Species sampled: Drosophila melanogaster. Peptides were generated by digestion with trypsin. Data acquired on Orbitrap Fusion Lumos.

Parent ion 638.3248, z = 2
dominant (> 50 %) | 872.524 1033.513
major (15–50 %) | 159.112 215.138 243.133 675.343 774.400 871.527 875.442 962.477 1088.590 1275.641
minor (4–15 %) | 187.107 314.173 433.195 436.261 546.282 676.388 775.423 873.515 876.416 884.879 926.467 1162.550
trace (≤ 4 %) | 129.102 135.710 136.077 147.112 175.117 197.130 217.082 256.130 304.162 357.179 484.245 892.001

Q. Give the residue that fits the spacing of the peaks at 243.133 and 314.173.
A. The separation is 71.040, consistent with alanine (A) at residue mass 71.037.

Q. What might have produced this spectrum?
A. {"LEASTVEIEER": "99%"}

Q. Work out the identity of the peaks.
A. y9 at 1033.513 | y8 at 962.477 | precursor at 1275.641 | b2 at 243.133 | y5 at 675.343 | a2 at 215.138 | y6 at 774.400 | y7 at 875.442 | y10 at 1162.550 | b3 at 314.173 | y4 at 546.282 | y1 at 175.117 | y2 at 304.162 | b5-H2O at 484.245

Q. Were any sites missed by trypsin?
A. No site was missed.

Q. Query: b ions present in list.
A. b2 and b3.

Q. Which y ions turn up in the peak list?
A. y1, y2, y4, y5, y6, y7, y8, y9 and y10.

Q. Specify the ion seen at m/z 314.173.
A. Ion: b3. m/z: 314.173. Corresponds to the first 3 residues (LEA), charge 1+.